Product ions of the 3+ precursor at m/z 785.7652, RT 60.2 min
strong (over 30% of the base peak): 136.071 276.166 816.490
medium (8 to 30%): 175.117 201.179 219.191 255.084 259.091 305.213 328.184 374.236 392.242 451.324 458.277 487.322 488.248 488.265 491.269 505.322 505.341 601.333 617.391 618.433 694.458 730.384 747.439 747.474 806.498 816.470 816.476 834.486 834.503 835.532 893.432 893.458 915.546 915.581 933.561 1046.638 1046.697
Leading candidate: [iTRAQ8plex]-SILESVLVDAMYEIPDTR (very high, 99%)
Modified residues: an iTRAQ 8-plex tag on the N-terminus
Explained intensity: 46%
Taxon: Arachis hypogaea
Observed mass: 2354.274 Da
Residues whose order the peaks leave open: L3-S5, V8-M11, P15-D16
Labelled peaks: {"175.117": "y1", "276.166": "y2", "305.213": "whole tag", "328.184": "int(LVD)", "392.242": "b1", "487.322": "b2-H2O", "488.248": "y4", "505.322": "b2", "601.333": "y5", "730.384": "y6", "816.476": "b5-H2O", "834.486": "b5", "893.432": "y7", "915.546": "b6-H2O", "933.561": "b6", "1046.638": "b7"}

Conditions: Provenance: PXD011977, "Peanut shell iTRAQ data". This one is from Arachis hypogaea. Cleavage enzyme: trypsin. Instrument for these spectra: TripleTOF 5600.